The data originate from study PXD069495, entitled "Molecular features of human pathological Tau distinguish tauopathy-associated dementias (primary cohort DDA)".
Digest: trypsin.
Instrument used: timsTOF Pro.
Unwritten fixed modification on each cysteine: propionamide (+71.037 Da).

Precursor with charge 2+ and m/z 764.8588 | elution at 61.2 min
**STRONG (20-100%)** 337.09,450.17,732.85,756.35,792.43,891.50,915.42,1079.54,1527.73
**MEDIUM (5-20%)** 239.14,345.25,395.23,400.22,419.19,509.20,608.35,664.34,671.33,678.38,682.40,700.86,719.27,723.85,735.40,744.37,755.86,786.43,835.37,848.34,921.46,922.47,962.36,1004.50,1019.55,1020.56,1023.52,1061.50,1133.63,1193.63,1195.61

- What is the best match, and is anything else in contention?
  {"[Acetyl]-M[Oxidation]M[Oxidation]LGTEGGEGFVVK": "almost certain"}

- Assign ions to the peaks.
  337.09 → b2
345.25 → y3
419.19 → internal M[Oxidation]LGT
450.17 → b3
678.38 → y6
719.27 → b6-H2O
732.85 → p-CH4SO++
735.40 → y7
756.35 → p-NH3++
792.43 → y8
921.46 → y9
922.47 → y9 isotope
962.36 → b9-H2O
1004.50 → y10-H2O
1079.54 → y11

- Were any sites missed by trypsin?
  None present.